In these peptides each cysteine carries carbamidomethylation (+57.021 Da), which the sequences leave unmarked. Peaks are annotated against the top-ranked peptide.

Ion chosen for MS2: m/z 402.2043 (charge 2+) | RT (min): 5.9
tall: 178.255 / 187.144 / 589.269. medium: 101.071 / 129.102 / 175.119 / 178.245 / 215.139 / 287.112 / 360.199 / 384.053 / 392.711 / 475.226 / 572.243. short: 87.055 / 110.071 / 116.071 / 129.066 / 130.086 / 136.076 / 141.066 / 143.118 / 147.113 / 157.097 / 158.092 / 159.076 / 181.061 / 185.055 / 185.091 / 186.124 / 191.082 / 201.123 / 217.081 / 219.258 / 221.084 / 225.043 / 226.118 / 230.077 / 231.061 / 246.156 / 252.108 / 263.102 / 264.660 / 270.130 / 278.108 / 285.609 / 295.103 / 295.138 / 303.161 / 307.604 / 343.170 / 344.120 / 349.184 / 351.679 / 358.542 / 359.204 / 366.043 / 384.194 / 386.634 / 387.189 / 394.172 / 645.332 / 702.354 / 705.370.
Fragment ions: y1 +R = 175.12 | y2 +A = 246.16 | y3 +N = 360.20 | y4 +D = 475.23 | y5 +N = 589.27 | y5 2+ = 295.14 | y6 +L = 702.35 | y6 2+ = 351.68 | b2 +TL = 215.14 | y1-NH3 = 158.09 | y3-NH3 = 343.17 | y5-NH3 = 572.24 | a2 = 187.14 | int ND = 230.08 | int NDN = 344.12 | Imm-N = 87.06
First choice: TLNDNAR - 0.99
Modifications: none; Molecular formula: C31H54N12O13; Precursor mass error: +0.9 ppm; Bonds covered: 6 of 6; Organism: Homo sapiens

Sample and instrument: Sampled organism(s): Homo sapiens. The sample: run type: pooled QC. The enzyme used for digestion was trypsin. Spectra from Orbitrap Fusion Lumos, fragmentation method HCD.